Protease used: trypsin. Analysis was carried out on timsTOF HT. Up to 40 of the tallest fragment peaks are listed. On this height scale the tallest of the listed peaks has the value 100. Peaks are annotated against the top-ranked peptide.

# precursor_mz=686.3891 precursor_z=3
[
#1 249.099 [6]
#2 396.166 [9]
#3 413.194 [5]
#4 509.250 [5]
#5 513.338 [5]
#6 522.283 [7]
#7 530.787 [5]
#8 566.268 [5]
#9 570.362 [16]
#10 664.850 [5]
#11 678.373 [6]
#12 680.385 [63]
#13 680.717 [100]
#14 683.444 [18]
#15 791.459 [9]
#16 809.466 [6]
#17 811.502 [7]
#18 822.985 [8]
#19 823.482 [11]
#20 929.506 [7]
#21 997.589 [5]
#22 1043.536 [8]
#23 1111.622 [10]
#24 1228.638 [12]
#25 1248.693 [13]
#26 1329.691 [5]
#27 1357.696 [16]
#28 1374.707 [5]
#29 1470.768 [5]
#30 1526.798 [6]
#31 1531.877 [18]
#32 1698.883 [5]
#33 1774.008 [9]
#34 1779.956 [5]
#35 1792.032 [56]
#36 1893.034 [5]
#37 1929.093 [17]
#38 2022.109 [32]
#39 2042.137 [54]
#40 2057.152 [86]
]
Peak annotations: {"513.338": "y5+", "570.362": "y6+ +G", "683.444": "y7+ +I", "811.502": "y8+ +Q", "997.589": "y9+ +W", "1111.622": "y10+ +N", "1248.693": "y11+ +H", "1531.877": "y14+ +GLI", "822.985": "y15++ +L", "1792.032": "y16+ +F", "1929.093": "y17+ +H", "413.194": "b3+ +QHF", "809.466": "b7+", "530.787": "b9++ +HN", "1374.707": "b11+ +WQ", "1698.883": "b15+", "249.099": "b2-NH3+", "396.166": "b3-NH3+", "509.250": "b4-NH3+", "566.268": "b5-NH3+", "678.373": "b6-H2O+", "791.459": "b7-H2O+", "929.506": "b8-NH3+", "1043.536": "b9-NH3+", "522.283": "b9-NH3++", "1228.638": "b10-H2O+", "1357.696": "b11-NH3+", "1470.768": "b12-NH3+", "1526.798": "b13-H2O+", "1779.956": "b16-H2O+", "1893.034": "b17-H2O+", "680.385": "parent-H2O+++", "680.717": "parent-NH3+++", "2057.152": "parent+", "823.482": "y15++ 13C"}
Ranked matches: {"QHFLGLIHNWQIGPGVLK": "99%"}
Molecular formula: C98H149N27O22
Theoretical neutral mass: 2056.1370 Da
Precursor mass error: +4.1 ppm
Share of listed intensity explained: 84%
Cleavages seen: 12 of 17
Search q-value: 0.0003
Neutral mass: 2056.145 Da
Order not shown by the fragments: G5-I7, P14-G15, V16-K18